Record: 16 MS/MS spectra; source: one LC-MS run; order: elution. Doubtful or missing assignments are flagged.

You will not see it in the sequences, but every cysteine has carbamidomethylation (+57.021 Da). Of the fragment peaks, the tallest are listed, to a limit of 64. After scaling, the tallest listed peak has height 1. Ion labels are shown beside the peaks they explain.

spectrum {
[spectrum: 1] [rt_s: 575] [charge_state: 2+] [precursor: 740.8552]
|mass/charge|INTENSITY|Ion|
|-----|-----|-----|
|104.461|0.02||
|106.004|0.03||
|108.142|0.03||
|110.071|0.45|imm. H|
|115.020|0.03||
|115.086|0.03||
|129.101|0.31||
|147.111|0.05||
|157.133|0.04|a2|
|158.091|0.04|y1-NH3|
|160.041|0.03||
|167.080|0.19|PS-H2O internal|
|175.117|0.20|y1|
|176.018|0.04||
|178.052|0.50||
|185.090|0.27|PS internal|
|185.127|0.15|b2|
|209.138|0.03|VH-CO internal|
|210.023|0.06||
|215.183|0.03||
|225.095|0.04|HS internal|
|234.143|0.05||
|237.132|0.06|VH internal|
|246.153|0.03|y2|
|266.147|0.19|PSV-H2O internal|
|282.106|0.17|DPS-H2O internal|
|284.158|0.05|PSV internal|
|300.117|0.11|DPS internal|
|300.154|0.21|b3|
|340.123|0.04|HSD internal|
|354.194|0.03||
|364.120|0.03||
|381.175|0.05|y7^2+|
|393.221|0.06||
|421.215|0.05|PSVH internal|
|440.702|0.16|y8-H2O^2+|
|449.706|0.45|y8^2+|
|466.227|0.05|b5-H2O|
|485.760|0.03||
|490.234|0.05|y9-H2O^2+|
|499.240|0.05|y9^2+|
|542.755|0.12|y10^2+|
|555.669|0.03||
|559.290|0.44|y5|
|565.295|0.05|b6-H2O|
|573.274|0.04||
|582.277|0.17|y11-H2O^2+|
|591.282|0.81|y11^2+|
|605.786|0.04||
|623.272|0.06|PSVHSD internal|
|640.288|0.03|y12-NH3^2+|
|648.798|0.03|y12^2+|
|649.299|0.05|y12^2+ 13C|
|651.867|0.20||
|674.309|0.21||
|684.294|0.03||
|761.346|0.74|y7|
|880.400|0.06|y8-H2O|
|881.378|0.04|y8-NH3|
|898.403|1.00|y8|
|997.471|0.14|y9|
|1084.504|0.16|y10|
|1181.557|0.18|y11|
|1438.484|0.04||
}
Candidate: LADPSVHSDQANAR - 0.99
Mods: none
Backbone bonds with an ion: 9 of 13
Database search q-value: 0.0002
Organism: Streptomyces coelicolor
Measured neutral mass: 1479.696 Da
Residues whose order the peaks leave open: L1-A2, S8-D9, Q10-N12

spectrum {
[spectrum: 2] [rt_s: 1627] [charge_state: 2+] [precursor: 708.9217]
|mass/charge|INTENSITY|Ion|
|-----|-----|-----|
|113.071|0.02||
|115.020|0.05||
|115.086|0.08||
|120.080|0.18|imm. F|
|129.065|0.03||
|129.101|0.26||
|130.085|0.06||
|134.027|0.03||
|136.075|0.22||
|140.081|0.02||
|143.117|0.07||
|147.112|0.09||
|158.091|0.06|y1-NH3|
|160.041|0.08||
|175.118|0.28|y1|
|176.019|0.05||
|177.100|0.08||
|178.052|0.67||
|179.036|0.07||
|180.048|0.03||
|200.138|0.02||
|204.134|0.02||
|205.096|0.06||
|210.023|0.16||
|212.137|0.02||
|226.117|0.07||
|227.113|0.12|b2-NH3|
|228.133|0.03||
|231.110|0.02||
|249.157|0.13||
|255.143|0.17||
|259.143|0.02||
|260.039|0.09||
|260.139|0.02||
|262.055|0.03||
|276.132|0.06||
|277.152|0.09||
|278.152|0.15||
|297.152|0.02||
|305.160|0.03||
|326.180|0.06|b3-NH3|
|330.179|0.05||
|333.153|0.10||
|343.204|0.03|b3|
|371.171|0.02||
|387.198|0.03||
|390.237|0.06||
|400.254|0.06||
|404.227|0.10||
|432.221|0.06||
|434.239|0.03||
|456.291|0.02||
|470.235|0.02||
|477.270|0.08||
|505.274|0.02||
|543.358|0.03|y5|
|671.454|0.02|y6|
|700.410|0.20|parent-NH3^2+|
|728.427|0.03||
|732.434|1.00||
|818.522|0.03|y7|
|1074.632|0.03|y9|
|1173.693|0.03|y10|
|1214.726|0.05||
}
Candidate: SRVQQFKGVVIR - 0.99
Mods: none
Backbone bonds with an ion: 6 of 11
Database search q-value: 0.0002
Organism: Streptomyces coelicolor
Measured neutral mass: 1415.829 Da
Residues whose order the peaks leave open: S1-R2, G8-I11

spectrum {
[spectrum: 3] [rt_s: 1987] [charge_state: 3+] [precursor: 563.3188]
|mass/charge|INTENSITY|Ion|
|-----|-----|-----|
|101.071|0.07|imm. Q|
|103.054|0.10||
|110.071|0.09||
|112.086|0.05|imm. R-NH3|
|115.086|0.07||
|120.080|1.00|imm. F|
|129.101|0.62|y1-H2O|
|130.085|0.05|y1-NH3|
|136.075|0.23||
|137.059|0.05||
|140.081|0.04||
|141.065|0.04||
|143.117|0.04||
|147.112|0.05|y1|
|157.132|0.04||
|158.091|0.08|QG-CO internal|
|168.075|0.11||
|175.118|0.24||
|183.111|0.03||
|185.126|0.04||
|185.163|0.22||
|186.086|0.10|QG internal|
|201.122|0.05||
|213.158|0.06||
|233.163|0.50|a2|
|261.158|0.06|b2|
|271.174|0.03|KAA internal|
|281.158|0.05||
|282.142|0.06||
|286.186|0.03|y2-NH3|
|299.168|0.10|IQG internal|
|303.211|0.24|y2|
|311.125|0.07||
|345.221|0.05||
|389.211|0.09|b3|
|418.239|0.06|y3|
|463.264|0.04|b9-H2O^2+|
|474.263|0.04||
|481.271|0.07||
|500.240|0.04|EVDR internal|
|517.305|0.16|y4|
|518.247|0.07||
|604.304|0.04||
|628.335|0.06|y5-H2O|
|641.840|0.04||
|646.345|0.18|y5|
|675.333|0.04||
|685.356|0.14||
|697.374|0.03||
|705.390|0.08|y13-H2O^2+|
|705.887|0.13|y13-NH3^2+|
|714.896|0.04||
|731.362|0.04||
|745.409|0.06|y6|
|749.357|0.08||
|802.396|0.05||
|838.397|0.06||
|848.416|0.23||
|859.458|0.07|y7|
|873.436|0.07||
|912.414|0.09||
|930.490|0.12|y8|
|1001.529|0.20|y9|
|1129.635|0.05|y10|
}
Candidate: FIQGLKAANVEVDRK - 0.99
Mods: none
Backbone bonds with an ion: 12 of 14
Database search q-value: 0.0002
Organism: Streptomyces coelicolor
Measured neutral mass: 1686.935 Da
Residues whose order the peaks leave open: F1-I2, G4-L5
Probable second peptide in the scan: IVYGAM[Oxidation]EGLR (2+), giving 175.118 (y1); 213.158 (b2); 345.221 (y3); 474.263 (y4); 749.357 (y7); 912.414 (y8)

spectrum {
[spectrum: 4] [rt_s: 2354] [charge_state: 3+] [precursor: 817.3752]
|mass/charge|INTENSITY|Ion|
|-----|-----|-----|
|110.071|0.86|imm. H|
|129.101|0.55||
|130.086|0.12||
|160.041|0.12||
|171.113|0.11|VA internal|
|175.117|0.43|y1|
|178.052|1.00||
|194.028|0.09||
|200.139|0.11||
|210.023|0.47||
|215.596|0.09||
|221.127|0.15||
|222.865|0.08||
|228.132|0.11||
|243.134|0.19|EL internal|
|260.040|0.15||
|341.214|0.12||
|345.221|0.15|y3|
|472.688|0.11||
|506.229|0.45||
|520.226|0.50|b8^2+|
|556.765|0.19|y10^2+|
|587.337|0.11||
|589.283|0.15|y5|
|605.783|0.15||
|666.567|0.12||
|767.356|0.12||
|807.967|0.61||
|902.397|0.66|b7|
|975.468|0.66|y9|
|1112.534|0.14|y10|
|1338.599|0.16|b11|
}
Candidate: ICRDELDHVAEHGLTDDEIGR - 0.90
Mods: only the fixed ones
Backbone bonds with an ion: 7 of 20
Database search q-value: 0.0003
Organism: Streptomyces coelicolor
Measured neutral mass: 2449.104 Da
Residues whose order the peaks leave open: I1-D7, V9-E11, G13-D16, D17-E18, I19-G20

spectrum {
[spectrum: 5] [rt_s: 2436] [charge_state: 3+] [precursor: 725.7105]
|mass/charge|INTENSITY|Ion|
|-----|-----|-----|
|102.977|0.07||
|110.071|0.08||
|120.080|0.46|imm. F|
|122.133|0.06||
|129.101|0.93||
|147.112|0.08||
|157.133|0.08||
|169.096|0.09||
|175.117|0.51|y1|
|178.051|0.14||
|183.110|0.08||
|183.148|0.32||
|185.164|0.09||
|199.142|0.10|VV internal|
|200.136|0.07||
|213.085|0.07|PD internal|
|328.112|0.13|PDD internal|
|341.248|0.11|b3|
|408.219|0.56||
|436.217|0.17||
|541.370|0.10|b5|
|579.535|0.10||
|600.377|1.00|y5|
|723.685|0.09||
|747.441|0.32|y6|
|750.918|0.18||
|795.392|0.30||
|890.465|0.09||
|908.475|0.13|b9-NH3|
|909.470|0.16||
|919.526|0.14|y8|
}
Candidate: KIVVTPDDGSDETAFPISKR - 0.90
Mods: none
Backbone bonds with an ion: 6 of 19
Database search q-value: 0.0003
Organism: Streptomyces coelicolor
Measured neutral mass: 2174.110 Da
Residues whose order the peaks leave open: K1-V3, V4-T5, P6-E12, T13-A14, P16-K19

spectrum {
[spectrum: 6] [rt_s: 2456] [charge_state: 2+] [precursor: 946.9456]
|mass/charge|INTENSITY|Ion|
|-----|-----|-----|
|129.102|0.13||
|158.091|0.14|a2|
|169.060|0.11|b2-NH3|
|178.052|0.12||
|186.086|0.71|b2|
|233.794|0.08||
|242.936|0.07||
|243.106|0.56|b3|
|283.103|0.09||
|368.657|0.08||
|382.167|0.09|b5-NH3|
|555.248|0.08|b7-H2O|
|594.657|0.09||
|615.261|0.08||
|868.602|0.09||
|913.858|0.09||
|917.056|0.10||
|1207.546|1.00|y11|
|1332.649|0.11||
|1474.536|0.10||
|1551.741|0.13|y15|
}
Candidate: NAGVGSSIPDEEYVTAGAR - 0.60; another sequence or form - 0.40
Measured neutral mass: 1891.877 Da

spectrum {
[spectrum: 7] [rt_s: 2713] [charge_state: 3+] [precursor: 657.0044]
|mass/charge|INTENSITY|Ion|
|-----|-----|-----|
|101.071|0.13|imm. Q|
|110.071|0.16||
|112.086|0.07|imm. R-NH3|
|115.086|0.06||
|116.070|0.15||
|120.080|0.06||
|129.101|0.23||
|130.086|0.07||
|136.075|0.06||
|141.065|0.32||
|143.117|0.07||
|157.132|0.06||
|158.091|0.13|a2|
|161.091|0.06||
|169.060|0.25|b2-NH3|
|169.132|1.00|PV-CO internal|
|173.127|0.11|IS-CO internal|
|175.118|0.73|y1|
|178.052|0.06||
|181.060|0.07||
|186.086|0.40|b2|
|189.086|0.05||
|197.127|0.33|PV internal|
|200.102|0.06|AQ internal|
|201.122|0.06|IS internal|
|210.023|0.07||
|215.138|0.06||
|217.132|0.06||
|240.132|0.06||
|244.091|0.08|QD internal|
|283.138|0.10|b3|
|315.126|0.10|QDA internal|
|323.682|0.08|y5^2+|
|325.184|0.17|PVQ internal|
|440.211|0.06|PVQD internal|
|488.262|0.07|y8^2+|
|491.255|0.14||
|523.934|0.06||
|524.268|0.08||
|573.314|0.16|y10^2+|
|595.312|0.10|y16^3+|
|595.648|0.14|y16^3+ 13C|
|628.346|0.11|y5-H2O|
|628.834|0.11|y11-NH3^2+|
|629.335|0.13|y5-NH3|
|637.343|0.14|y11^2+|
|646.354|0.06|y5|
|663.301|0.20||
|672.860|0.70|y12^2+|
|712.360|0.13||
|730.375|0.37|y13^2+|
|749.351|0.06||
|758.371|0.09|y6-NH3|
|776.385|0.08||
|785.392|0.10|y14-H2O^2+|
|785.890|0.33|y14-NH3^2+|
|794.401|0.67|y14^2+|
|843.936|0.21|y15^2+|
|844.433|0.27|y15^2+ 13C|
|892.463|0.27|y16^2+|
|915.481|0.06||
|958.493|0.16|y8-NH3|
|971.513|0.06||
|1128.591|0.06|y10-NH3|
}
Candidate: ANPVQDAQGISIESRLDR - 0.99
Mods: none
Backbone bonds with an ion: 10 of 17
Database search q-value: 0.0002
Organism: Streptomyces coelicolor
Measured neutral mass: 1967.991 Da
Residues whose order the peaks leave open: A1-N2, G9-I10, S11-E13, S14-D17

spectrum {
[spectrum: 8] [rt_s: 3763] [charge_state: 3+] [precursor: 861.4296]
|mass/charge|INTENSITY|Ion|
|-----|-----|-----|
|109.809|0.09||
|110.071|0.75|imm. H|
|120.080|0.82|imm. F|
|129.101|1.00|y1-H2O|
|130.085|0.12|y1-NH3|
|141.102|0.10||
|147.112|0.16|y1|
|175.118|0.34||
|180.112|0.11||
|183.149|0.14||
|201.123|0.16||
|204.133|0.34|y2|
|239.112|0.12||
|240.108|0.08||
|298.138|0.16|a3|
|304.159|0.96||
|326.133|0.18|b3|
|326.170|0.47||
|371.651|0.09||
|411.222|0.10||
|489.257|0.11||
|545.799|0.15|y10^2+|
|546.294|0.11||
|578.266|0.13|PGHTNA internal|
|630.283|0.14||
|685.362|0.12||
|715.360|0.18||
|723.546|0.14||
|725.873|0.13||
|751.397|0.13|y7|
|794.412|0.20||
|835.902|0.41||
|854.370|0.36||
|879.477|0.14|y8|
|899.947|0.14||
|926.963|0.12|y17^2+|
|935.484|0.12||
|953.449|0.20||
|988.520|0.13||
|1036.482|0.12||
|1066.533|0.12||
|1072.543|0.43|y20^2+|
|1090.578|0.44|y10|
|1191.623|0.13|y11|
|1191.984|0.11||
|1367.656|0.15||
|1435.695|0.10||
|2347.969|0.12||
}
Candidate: [Gln->pyro-Glu]-QDVIPGHTNAFEVTPNKEGTFLGK - 0.90
Mods: cyclisation to pyroglutamate on the N-terminus
Backbone bonds with an ion: 9 of 23
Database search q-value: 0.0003
Organism: Streptomyces coelicolor
Measured neutral mass: 2581.267 Da
Residues whose order the peaks leave open: Q1-V3, P5-H7, T8-V13, P15-N16, E18-L22

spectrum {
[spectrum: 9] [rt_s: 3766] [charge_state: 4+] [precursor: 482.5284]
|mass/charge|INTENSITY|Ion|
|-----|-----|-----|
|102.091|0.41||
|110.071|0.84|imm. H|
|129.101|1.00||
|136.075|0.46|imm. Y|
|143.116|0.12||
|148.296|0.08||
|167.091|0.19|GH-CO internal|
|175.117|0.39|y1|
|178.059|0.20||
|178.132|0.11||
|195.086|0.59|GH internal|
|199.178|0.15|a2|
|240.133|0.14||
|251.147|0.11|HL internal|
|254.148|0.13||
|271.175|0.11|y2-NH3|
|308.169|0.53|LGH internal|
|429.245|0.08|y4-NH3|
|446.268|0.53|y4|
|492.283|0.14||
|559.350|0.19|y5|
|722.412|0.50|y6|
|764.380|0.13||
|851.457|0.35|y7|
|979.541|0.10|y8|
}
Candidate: LLGHLALTEKEYLGTIR - 0.90
Mods: none
Backbone bonds with an ion: 6 of 16
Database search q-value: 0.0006
Organism: Streptomyces coelicolor
Measured neutral mass: 1926.084 Da
Residues whose order the peaks leave open: L1-E9, G14-I16

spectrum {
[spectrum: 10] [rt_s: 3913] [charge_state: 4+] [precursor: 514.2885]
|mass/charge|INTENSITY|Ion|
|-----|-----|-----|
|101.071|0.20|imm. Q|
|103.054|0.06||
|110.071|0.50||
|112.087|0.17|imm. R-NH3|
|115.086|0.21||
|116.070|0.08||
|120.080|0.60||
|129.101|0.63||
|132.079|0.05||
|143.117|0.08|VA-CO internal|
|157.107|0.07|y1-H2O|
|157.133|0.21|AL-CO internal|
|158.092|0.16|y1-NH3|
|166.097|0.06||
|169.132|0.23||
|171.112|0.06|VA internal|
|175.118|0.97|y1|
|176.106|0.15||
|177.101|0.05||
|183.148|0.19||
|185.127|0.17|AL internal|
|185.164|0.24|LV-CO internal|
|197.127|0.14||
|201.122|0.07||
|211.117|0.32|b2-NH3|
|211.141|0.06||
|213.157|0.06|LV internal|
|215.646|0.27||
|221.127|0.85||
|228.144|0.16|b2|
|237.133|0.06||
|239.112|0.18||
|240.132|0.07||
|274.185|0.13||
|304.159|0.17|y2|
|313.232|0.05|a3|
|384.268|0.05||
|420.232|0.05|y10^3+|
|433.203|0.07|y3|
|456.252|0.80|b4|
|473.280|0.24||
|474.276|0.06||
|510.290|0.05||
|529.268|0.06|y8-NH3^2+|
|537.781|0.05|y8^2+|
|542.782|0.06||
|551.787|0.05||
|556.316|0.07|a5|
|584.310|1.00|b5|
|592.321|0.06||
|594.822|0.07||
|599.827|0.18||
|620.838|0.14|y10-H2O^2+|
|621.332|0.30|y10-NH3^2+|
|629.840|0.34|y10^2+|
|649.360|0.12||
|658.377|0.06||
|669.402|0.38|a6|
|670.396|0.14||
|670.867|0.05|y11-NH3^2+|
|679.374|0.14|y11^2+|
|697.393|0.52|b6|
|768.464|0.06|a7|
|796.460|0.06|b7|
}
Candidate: ARLDQLVALVETRREER - 0.99
Mods: none
Backbone bonds with an ion: 9 of 16
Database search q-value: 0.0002
Organism: Streptomyces coelicolor
Measured neutral mass: 2053.125 Da
Residues whose order the peaks leave open: A1-R2, L3-D4, A8-L9, V10-R14

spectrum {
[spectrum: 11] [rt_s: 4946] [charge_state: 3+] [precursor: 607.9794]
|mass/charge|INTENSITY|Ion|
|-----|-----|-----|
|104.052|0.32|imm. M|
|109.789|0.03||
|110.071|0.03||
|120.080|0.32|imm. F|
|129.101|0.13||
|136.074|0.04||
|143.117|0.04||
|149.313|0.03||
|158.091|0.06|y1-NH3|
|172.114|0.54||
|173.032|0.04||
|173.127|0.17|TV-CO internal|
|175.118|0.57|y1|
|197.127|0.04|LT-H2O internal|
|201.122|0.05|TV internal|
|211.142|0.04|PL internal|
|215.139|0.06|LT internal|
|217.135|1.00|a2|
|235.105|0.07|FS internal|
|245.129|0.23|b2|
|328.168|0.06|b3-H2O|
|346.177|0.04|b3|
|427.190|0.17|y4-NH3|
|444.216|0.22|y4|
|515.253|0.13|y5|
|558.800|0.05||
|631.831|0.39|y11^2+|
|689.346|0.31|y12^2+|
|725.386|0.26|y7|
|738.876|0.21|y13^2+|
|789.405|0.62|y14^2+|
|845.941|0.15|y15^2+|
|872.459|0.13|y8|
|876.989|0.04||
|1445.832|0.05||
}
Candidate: MLTVDFSRFPLAPGDR - 0.99
Mods: none
Backbone bonds with an ion: 10 of 15
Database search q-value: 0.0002
Organism: Streptomyces coelicolor
Measured neutral mass: 1820.916 Da
Residues whose order the peaks leave open: F6-R8, P10-L11, P13-D15

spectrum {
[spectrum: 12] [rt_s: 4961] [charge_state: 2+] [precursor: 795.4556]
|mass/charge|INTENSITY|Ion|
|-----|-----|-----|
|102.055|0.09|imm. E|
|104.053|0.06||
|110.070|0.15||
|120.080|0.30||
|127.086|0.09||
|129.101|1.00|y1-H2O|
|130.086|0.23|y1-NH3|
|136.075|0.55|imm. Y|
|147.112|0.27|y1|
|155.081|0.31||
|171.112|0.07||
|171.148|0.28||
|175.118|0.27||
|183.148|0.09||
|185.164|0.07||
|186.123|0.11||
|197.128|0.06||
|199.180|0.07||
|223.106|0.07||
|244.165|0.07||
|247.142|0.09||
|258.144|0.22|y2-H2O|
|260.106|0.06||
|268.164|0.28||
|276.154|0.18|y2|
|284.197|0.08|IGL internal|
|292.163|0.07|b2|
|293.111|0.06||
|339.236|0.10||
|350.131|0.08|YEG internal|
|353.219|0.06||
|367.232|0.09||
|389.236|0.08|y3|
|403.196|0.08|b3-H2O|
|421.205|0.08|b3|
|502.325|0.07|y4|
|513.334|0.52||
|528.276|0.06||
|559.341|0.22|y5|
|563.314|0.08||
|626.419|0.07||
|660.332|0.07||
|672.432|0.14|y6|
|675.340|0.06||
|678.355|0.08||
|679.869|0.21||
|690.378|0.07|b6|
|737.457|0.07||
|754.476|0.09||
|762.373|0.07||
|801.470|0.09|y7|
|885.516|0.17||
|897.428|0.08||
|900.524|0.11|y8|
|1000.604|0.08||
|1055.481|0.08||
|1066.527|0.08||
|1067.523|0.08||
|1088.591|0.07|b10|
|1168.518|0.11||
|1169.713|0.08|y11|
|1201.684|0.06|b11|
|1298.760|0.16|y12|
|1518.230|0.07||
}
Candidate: KYEGLVVEIGLLEK - 0.99
Mods: none
Backbone bonds with an ion: 10 of 13
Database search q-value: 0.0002
Organism: Streptomyces coelicolor
Measured neutral mass: 1588.897 Da
Residues whose order the peaks leave open: K1-Y2, G4-V6

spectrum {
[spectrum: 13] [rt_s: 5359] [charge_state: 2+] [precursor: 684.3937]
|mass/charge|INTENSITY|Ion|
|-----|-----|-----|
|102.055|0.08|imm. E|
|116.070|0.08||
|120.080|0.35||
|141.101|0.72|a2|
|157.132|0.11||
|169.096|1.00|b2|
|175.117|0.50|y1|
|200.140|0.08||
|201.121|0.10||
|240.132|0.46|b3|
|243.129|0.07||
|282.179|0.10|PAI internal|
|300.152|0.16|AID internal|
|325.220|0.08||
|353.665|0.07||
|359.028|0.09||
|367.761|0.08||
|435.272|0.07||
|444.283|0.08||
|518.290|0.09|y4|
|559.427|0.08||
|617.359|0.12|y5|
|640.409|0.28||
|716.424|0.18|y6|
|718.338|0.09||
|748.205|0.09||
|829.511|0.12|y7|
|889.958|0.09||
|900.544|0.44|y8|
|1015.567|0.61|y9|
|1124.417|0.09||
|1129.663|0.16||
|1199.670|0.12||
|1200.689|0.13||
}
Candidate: APAIDALVVLTER - 0.99
Mods: none
Backbone bonds with an ion: 9 of 12
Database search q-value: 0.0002
Organism: Streptomyces coelicolor
Measured neutral mass: 1366.773 Da
Residues whose order the peaks leave open: A1-P2, L10-E12

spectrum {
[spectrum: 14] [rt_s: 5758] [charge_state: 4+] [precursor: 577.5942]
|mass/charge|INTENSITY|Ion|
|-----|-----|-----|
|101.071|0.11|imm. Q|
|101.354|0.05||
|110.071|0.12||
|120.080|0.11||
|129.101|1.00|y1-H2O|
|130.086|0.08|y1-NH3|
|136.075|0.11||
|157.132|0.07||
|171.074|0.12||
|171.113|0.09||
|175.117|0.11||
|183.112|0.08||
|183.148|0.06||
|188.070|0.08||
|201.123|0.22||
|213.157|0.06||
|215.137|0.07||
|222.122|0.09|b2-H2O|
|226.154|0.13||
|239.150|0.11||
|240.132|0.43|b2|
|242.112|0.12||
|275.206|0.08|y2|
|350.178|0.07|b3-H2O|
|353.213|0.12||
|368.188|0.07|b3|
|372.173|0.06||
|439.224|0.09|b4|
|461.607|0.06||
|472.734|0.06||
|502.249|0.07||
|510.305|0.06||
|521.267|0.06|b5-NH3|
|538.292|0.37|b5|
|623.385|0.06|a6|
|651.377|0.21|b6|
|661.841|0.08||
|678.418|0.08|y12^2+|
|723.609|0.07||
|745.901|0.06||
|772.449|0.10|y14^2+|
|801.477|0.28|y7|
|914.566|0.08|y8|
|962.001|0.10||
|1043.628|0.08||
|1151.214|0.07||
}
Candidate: [Gln->pyro-Glu]-QKQAVLISTALEKIGLDIQKK - 0.99
Mods: cyclisation to pyroglutamate on the N-terminus
Backbone bonds with an ion: 10 of 20
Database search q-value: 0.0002
Organism: Streptomyces coelicolor
Measured neutral mass: 2306.348 Da
Residues whose order the peaks leave open: Q1-K2, S8-T9, A10-K13, G15-Q19

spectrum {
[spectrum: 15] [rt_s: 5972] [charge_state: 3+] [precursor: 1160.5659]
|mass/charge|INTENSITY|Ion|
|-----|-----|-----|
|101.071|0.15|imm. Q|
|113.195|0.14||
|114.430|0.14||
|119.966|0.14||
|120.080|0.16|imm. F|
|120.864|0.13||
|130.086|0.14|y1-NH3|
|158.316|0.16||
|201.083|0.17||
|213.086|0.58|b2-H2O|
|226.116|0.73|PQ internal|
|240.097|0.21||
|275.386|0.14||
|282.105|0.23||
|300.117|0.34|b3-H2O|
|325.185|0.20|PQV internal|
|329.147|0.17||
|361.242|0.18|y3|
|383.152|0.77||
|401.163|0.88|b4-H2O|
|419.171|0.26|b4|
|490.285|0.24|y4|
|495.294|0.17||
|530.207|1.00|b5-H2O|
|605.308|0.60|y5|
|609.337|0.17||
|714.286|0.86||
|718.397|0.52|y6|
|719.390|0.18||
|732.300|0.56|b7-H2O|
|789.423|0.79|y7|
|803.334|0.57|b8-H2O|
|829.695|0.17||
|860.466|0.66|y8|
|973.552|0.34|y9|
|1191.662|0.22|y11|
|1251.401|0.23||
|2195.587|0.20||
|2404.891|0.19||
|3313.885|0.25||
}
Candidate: [Acetyl]-TSSTETTATTPQVAVNDIGNEEAFLAAIDETIK - 0.90
Mods: acetylation on the N-terminus
Backbone bonds with an ion: 9 of 32
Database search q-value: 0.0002
Organism: Streptomyces coelicolor
Measured neutral mass: 3478.676 Da
Residues whose order the peaks leave open: T1-T4, E5-E22, A23-F24, T31-K33

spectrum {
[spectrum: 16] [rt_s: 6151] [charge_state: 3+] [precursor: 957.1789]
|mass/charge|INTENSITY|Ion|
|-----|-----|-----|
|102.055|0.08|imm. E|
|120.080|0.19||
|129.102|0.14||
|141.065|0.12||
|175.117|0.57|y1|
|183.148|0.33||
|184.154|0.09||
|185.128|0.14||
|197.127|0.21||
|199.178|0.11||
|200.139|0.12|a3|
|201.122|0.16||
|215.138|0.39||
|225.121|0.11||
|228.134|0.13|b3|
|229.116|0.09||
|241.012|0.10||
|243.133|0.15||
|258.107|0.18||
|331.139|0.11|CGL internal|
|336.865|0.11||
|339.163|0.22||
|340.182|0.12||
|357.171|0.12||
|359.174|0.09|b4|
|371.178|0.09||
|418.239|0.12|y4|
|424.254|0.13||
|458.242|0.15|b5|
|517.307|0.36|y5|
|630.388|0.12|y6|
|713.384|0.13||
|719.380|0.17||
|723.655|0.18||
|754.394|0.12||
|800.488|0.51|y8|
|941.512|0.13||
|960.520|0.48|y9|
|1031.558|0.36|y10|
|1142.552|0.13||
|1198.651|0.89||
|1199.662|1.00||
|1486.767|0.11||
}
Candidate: AGVMVVNAPTSNIVTAAELACGLIVATAR - 0.90
Mods: only the fixed ones
Backbone bonds with an ion: 10 of 28
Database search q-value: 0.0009
Organism: Streptomyces coelicolor
Measured neutral mass: 2868.515 Da
Residues whose order the peaks leave open: A1-V3, V6-L19, G22-L23, A26-A28

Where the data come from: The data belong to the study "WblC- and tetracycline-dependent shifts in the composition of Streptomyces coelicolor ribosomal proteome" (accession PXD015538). Taxon: Streptomyces coelicolor A3(2). The study tests whether the antibiotic-responsive transcription factor WblC (WhiB7) changes the protein composition of ribosomes during tetracycline stress in Streptomyces coelicolor. 70S ribosome fractions from untreated wild type, tetracycline-treated wild type and tetracycline-treated ΔwblC cells were compared by label-free quantitative proteomics. Experimental condition: strain: A3(2); material: 70S ribosome fraction; genotype: wild type; treatment: untreated. Digestion was done with trypsin. Spectra from Q Exactive, fragmentation method HCD.